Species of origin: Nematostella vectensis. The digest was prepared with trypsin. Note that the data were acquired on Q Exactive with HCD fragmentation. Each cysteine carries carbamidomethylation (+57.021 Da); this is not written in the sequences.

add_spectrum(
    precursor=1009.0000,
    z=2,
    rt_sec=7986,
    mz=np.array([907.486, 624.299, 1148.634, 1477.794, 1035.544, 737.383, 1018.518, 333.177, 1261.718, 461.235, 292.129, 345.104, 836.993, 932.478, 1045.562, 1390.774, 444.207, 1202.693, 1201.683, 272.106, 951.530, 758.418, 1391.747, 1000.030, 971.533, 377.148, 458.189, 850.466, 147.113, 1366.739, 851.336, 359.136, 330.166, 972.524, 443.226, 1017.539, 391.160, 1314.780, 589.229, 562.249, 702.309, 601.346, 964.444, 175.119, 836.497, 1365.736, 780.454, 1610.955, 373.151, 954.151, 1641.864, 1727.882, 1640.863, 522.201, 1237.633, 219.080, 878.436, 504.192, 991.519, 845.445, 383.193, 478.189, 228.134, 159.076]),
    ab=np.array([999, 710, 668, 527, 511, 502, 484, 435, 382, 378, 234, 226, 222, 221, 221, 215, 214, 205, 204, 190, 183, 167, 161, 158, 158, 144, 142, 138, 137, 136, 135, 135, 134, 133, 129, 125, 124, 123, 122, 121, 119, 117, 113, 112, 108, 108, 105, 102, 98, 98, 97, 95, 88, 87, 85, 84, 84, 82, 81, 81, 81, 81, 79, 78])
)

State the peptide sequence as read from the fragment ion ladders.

The neutral mass of the precursor (m/z 1009.0000, 2+) is 2015.985 Da.

With water plus a proton (19.018) as the starting point, the y ladder from the C-terminus reads:
y1 147.113: +128.095 = K
y? 333.177: +186.064 = maybe W, or A + D, or E + G; order not shown
y? 461.235: +128.058 = Q
y? 624.299: +163.064 = Y
y? 737.383: +113.084 = L/I
y? 850.466: +113.083 = L/I
y? 907.486: +57.020 = G
y? 1035.544: +128.058 = Q
y? 1148.634: +113.090 = L/I
y? 1261.718: +113.084 = L/I
y? 1477.794: +216.076 = maybe D + T, or E + S; order not shown
y? 1640.863: +163.069 = Y
y? 1727.882: +87.019 = S
End of the y ladder to MH+: 289.11 = residues left unassigned

b ions, from the N-terminus, starting at a proton (1.007):
b2 159.076: +158.069 = maybe A + S, or G + T; order not shown
b4 377.148: +218.072 = maybe A + M(+15.99), or M + S; order not shown

Between the cleavages of b 159.076 and y 1727.882, by the precursor mass: 131.04 = M

Partial sequence: <158.069>MSY<216.076>LLQGLLYQ<186.064>K. L stands for leucine or isoleucine, which have the same mass.

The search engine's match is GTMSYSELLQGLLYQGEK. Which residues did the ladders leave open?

158.069 Da is GT, whose residues add up to 158.069.
216.076 Da is SE, whose residues add up to 216.075.
186.064 Da is GE, whose residues add up to 186.064.
Peptide mass: 2015.987 Da (calculated).

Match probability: 99%
Ions assigned: 907.486 (y8), 624.299 (y5), 1148.634 (y10), 1477.794 (y13), 1035.544 (y9), 737.383 (y6), 1018.518 (y9-NH3), 333.177 (y3), 1261.718 (y11), 461.235 (y4), 292.129 (internal-YQ), 444.207 (y4-NH3), 272.106 (b3-H2O), 377.148 (b4), 850.466 (y7), 147.113 (y1), 359.136 (b4-H2O), 330.166 (internal-SEL), 443.226 (y4-H2O), 1017.539 (y9-H2O), 964.444 (b9-H2O), 1641.864 (y14 13C), 1727.882 (y15), 1640.863 (y14), 522.201 (b5-H2O), 219.080 (internal-MS), 159.076 (b2)